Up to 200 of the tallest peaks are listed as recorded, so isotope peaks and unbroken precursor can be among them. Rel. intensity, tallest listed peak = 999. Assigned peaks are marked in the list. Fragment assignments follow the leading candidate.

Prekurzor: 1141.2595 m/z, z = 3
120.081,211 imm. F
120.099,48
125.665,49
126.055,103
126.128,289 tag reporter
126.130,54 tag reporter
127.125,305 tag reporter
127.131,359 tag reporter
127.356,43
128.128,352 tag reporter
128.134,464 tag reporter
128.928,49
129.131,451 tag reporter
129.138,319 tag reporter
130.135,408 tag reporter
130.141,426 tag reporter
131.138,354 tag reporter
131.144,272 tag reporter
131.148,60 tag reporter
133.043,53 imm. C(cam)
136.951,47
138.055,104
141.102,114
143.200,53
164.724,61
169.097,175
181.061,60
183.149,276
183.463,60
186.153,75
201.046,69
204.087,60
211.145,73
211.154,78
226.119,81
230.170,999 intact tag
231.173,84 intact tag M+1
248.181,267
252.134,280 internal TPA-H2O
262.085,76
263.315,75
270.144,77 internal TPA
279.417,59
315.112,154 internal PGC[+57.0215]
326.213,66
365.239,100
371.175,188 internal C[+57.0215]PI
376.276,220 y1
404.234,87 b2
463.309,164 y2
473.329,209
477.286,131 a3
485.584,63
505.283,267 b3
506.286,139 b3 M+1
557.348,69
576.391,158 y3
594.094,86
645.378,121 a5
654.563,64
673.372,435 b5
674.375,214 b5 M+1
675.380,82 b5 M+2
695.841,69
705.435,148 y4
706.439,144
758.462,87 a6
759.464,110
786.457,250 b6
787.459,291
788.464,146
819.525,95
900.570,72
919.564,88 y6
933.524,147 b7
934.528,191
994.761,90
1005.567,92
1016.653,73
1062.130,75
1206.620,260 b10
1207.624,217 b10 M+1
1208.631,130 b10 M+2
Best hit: [+229.1629]-SSTPAIFASDPATC[+57.0215]PIIPGC[+57.0215]ETTIEISK[+229.1629] (fairly confident, 90%)
Calculated monoisotopic mass: 3420.7562 Da | Cleavages seen: 11 of 27 | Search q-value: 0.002 | Species: Rattus norvegicus | Residues the ladder does not order: S1-S2, P4-A5, A8-D10, P11-T22, T23-I24

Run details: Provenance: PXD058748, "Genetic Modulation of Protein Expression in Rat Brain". The sample was taken from Rattus norvegicus. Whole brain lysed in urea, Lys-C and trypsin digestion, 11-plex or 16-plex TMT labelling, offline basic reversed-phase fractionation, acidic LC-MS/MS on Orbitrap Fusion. Recorded for this sample: material: whole brain. Protease used: trypsin. The instrument was Orbitrap Fusion, and the fragmentation method was HCD.